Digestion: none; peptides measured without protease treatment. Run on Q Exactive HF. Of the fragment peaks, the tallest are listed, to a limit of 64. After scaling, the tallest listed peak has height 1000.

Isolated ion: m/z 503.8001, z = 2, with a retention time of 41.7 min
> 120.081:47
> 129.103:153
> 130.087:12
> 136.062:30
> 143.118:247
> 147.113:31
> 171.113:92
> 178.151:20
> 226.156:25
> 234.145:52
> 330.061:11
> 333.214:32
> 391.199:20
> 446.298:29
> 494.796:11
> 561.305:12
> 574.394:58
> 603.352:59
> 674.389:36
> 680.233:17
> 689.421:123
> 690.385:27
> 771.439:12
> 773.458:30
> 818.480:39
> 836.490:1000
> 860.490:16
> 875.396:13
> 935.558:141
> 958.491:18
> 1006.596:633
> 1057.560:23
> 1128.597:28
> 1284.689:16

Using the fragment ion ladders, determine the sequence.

A neutral mass of 1005.586 Da follows from the precursor at m/z 503.8001 with charge 2+.

Take water plus a proton (19.018) as the start and read the y series from the C-terminus:
y1 147.113: +128.095 = K
y2 234.145: +87.032 = S
y3 333.214: +99.069 = V
y4 446.298: +113.084 = L/I
y5 574.394: +128.096 = K
y6 689.421: +115.027 = D
y7 836.490: +147.069 = F
y8 935.558: +99.068 = V
Beyond the last y ion, up to the whole peptide (MH+): 71.03 = A

b ions read from the N-terminal end; the starting point is a proton (1.007):
b2 171.113: +170.106 = possibly A + V, or G + L/I
b? 561.305: +390.192 = a stretch that the mass alone does not identify
b? 674.389: +113.084 = L/I
b? 773.458: +99.069 = V
b? 860.490: +87.032 = S
Remaining mass between the last b ion and MH+ - H2O: 128.09 = K

The peptide that matches is AVFDKIVSK, with a calculated mass of 1005.586 Da. Caveat: nothing in these steps tells L from I.

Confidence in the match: 0.99
Ion assignments:
- imm F, 120.081
- y1-H2O, 129.103
- y1-NH3, 130.087
- a2, 143.118
- y1, 147.113
- b2, 171.113
- y2, 234.145
- y3, 333.214
- internal FDK, 391.199
- y4, 446.298
- precursor-H2O^2, 494.796
- b5, 561.305
- y5, 574.394
- b6, 674.389
- y6, 689.421
- b7, 773.458
- y7-H2O, 818.480
- y7, 836.490
- b8, 860.490
- y8, 935.558
- precursor, 1006.596